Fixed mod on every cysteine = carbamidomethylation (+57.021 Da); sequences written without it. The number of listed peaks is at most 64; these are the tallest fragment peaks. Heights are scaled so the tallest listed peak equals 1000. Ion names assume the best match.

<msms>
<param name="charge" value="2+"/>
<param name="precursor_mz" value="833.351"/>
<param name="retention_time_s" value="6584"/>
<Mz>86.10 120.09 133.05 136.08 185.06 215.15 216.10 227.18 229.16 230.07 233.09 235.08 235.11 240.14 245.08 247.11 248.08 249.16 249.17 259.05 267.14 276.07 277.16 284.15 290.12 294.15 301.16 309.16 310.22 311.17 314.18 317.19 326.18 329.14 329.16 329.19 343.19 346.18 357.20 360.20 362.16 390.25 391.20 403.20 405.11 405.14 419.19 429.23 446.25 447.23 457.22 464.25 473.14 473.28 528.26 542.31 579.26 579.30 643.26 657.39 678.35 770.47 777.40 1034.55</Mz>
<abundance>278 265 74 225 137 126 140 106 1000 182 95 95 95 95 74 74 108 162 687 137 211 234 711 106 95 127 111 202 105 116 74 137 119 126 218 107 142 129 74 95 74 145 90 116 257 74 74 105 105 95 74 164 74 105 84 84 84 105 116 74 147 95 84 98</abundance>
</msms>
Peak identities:
- 294.15: y2 +M[+15.9949]K
- 528.26: y4 +FS
- 643.26: y5 +D
- 276.07: b2 +CD
- 405.11: b3 +E
- 317.19: y3-CH4SO
- 464.25: y4-CH4SO
- 678.35: y6-CH4SO
- 1034.55: y10-CH4SO
- 248.08: a2
Matches: {"CDEYGSIVVDFSM[+15.9949]K": "90%"}
Chemical formula: C71H108N16O26S2
Bond coverage: 5 of 13
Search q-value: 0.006
Organism: Helicobacter pylori
Precursor neutral mass: 1664.687 Da
Order not shown by the fragments: C1-D2, Y4-V9, F11-S12, M13-K14

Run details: Recorded for this sample: organism: Helicobacter pylori. The digest was prepared with trypsin.